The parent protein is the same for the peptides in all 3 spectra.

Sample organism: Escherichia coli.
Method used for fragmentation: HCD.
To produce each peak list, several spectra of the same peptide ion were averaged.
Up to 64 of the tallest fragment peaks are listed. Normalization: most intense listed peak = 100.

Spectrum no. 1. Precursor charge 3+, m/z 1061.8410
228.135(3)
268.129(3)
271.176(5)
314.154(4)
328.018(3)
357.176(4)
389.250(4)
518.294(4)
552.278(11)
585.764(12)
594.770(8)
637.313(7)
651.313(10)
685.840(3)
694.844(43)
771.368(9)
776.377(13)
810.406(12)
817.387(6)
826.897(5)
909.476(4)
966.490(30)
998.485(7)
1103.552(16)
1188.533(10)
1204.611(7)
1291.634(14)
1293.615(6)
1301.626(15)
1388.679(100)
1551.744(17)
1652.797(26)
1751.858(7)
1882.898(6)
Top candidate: AKAEQAGDNLSCIMVTYPSTHGVYEETIR, 0.99
Peak labels: 228.135 is int NL; 271.176 is b3; 389.250 is y3; 518.294 is y4; 552.278 is y9^2; 585.764 is b12-H2O^2; 594.770 is b12^2; 637.313 is y11-H2O^2; 651.313 is b13^2; 685.840 is y12-H2O^2; 694.844 is y12^2; 771.368 is b8; 776.377 is y13^2; 810.406 is y6; 826.897 is y14^2; 909.476 is y7; 966.490 is y8; 998.485 is b10; 1103.552 is y9; 1188.533 is b12; 1204.611 is y10; 1291.634 is y11; 1301.626 is b13; 1388.679 is y12; 1551.744 is y13; 1652.797 is y14; 1751.858 is y15; 1882.898 is y16

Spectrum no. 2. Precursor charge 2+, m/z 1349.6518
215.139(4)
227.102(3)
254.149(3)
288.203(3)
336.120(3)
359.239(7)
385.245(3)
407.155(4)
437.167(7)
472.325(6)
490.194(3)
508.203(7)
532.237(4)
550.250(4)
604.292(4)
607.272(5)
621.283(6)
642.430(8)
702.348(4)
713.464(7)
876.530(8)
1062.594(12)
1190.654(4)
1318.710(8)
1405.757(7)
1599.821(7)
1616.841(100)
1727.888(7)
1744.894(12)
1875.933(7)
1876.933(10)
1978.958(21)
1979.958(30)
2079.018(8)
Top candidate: LTGYDAVCMQPNSGAQGEYAGLLAIR, 0.99
Peak labels: 215.139 is b2; 254.149 is b3-H2O; 288.203 is y2; 336.120 is int GYD; 359.239 is y3; 407.155 is int GYDA; 437.167 is int TGYD; 472.325 is y4; 532.237 is b5-H2O; 550.250 is b5; 621.283 is b6; 642.430 is y6; 702.348 is b7-H2O; 713.464 is y7; 876.530 is y8; 1062.594 is y10; 1190.654 is y11; 1318.710 is y13; 1405.757 is y14; 1599.821 is y16-NH3; 1616.841 is y16; 1744.894 is y17; 1875.933 is y18; 1876.933 is y18 iso1; 1978.958 is y19; 1979.958 is y19 iso1

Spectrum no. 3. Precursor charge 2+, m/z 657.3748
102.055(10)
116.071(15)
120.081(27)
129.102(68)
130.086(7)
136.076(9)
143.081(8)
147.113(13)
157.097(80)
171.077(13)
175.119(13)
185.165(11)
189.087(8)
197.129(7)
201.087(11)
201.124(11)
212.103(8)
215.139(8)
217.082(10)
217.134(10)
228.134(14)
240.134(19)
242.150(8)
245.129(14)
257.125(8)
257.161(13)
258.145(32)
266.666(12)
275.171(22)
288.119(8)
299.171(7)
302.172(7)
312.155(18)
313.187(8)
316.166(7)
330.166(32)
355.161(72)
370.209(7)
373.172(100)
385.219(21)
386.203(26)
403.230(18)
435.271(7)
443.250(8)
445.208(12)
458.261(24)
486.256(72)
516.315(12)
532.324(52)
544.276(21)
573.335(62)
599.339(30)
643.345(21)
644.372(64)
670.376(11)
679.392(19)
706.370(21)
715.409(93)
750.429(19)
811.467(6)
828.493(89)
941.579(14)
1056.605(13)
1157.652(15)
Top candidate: [Carbamyl]-LTDILAAGLQQK, 0.99
Peak labels: 129.102 is a1; 130.086 is y1-NH3; 143.081 is int AA; 147.113 is y1; 157.097 is b1; 189.087 is int TD-CO; 217.082 is int TD; 240.134 is b2-H2O; 242.150 is int LQ; 257.125 is int QQ; 257.161 is y2-H2O; 258.145 is b2; 275.171 is y2; 299.171 is int GLQ; 312.155 is int TDI-H2O; 313.187 is int LAAG; 330.166 is int TDI; 355.161 is b3-H2O; 370.209 is int LQQ; 373.172 is b3; 385.219 is y3-H2O; 386.203 is y3-NH3; 403.230 is y3; 443.250 is int TDIL; 458.261 is a4; 486.256 is b4; 516.315 is y4; 573.335 is y5; 599.339 is b5; 644.372 is y6; 670.376 is b6; 715.409 is y7; 811.467 is y8-NH3; 828.493 is y8; 941.579 is y9; 1056.605 is y10; 1157.652 is y11

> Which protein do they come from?
Glycine dehydrogenase (decarboxylating) (gcvP, P33195).

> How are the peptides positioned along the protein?
LTDILAAGLQQK (367-378), LTGYDAVCMQPNSGAQGEYAGLLAIR (559-584), AKAEQAGDNLSCIMVTYPSTHGVYEETIR (637-665).

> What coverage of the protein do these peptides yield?
7% (67 of 957 residues).